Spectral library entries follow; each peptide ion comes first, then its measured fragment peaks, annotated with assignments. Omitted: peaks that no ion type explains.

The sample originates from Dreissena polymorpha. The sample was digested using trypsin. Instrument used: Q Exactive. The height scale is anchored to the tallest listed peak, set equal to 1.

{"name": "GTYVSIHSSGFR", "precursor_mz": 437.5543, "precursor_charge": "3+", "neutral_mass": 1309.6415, "peakList": [[110.0715,0.50,"imm(H)"],[112.0872,0.03,"imm(R-NH3)"],[120.0809,0.33,"imm(F)"],[131.0814,0.26,"a2"],[136.0757,1.00,"imm(Y)"],[158.0925,0.03,"y1-NH3"],[159.0768,0.14,"b2"],[173.1285,0.17,"internal SI-CO"],[175.1188,0.30,"y1"],[201.1237,0.14,"internal SI"],[225.0988,0.03,"internal HS"],[235.1440,0.32,"internal YV-CO"],[251.1492,0.03,"internal IH"],[263.1393,0.10,"internal YV"],[304.1292,0.03,"b3-H2O"],[320.1711,0.06,"internal SIH-H2O"],[332.1607,0.03,"internal YVS-H2O"],[336.6641,0.24,"y6-H2O 2+"],[338.1818,0.08,"internal SIH"],[345.6691,0.45,"y6 2+"],[350.1726,0.03,"internal YVS"],[445.7271,0.20,"y8 2+"],[466.2387,0.14,"y4"],[495.2629,0.09,"y9 2+"],[535.2598,0.02,"y5-H2O"],[553.2727,0.56,"y5"],[690.3306,0.37,"y6"],[803.4128,0.06,"y7"],[890.4487,0.24,"y8"]]}
Certainty: 99%

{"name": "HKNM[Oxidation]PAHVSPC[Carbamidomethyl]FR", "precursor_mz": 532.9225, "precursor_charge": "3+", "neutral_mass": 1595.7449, "peakList": [[110.0715,1.00,"imm(H)"],[120.0807,0.07,"imm(F)"],[158.0922,0.05,"y1-NH3"],[175.1191,0.20,"y1"],[248.1523,0.04,"b2-H2O"],[266.1618,0.06,"b2"],[416.6992,0.12,"b7 2+"],[579.2682,0.24,"y4"],[666.3016,0.55,"y5"],[765.3699,0.38,"y6"],[902.4238,0.18,"y7"],[1070.5164,0.08,"y9"]]}
Certainty: 98%

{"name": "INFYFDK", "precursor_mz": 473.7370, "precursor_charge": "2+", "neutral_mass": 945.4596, "peakList": [[84.0813,0.17,"imm(K-NH3)"],[86.0969,1.00,"imm(L/I)"],[87.0558,0.02,"imm(N)"],[88.0397,0.05,"imm(D)"],[120.0809,0.83,"imm(F)"],[129.1023,0.16,"y1-H2O"],[130.0860,0.05,"y1-NH3"],[136.0756,0.12,"imm(Y)"],[147.1127,0.11,"y1"],[211.1076,0.04,"b2-NH3"],[228.1345,0.06,"b2"],[262.1419,0.08,"y2"],[409.2075,0.11,"y3"],[425.1803,0.05,"internal NFY"],[572.2704,0.07,"y4"],[719.3391,0.05,"y5"],[816.3531,0.02,"y6-NH3"],[833.3808,0.02,"y6"]]}
Certainty: 99%